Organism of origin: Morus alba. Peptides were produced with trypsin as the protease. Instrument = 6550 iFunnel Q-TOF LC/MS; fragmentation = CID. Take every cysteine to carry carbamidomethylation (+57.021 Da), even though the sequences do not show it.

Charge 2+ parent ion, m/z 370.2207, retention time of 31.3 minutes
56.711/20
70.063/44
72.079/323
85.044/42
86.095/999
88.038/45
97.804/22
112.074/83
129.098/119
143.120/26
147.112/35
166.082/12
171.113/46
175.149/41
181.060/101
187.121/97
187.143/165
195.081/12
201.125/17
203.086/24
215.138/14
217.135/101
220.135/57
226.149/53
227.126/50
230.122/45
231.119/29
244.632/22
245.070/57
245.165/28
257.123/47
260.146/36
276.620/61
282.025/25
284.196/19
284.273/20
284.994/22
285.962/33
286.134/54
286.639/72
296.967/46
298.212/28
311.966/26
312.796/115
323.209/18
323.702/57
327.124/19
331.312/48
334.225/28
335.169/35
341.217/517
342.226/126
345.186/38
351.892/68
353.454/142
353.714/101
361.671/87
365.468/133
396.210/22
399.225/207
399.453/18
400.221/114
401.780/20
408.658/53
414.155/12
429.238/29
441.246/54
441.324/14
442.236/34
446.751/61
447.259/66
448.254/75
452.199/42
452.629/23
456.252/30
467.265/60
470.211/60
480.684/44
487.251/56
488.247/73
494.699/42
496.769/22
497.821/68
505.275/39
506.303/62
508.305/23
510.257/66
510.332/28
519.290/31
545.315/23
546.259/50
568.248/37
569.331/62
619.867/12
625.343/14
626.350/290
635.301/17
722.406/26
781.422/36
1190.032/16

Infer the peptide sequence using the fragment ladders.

The precursor ion (m/z 370.2207, charge 2+) has a neutral mass of 738.427 Da.

With water plus a proton (19.018) as the starting point, the y ladder from the C-terminus reads:
y1 147.112: +128.094 = K
y3 341.217: +194.105 = a gap consistent with P + P
y4 456.252: +115.035 = D
y5 569.331: +113.079 = L/I
y6 626.350: +57.019 = G
Intact peptide (MH+) less the final y ion: 113.08 = L/I

b series read N-terminus first; origin at a proton (1.007):
b2 171.113: +170.106 = a gap (could be A + V, or G + L/I, in either order)
b3 284.196: +113.083 = L/I
b4 399.225: +115.029 = D
What is left from the last b ion to MH+ less water: 322.20 = an unassigned stretch

That gives LGLD[gap 194.105]K; these steps do not settle the rest. Leu and Ile weigh the same, so both are written L.

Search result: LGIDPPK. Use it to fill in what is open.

The gap of 194.105 is PP, calculated 194.106.
The whole peptide comes to 738.428 Da, against 738.427 measured.

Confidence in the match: secure
What each peak is:
ion	m/z
immonium P	70.063
immonium L/I	86.095
immonium D	88.038
a2	143.120
y1	147.112
b2	171.113
b3	284.196
y3-H2O	323.209
y3	341.217
b4	399.225
y4	456.252
y5	569.331
y6	626.350